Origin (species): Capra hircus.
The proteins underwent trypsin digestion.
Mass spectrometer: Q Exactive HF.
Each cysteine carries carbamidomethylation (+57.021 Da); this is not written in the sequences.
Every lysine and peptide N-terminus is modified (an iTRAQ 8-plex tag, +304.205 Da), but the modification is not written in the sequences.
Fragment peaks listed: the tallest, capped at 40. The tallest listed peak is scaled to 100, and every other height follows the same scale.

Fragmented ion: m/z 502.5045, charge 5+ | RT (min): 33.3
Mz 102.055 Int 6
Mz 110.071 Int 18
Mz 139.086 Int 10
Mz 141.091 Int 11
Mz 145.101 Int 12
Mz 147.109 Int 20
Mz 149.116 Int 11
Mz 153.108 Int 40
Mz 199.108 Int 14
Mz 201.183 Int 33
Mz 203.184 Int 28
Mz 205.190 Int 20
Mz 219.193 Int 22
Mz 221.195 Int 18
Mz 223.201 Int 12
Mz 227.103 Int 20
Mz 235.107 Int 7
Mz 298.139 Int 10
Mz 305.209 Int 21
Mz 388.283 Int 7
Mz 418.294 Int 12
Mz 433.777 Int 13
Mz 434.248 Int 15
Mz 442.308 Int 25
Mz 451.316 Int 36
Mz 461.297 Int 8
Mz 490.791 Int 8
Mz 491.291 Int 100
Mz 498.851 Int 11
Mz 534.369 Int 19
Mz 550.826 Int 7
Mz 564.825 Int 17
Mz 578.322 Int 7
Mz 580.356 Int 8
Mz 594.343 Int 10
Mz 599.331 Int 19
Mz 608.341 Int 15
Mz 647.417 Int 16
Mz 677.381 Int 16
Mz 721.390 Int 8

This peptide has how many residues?
A total of 11 residues.

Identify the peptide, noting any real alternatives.
EKDFSPEALKK (99%)

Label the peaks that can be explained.
102.06 = Imm-E, 199.11 = PE-CO internal, 227.10 = PE internal, 235.11 = FS internal, 298.14 = PEA internal, 305.21 = intact tag, 433.78 = b(2)++, 434.25 = b(1)+, 442.31 = y(2)++, 451.32 = y(1)+, 491.29 = b(3)++, 498.85 = y(3)++, 534.37 = y(4)++, 564.83 = b(4)++, 599.33 = b(5)-H2O++, 608.34 = b(5)++, 647.42 = y(6)++, 721.39 = b(7)++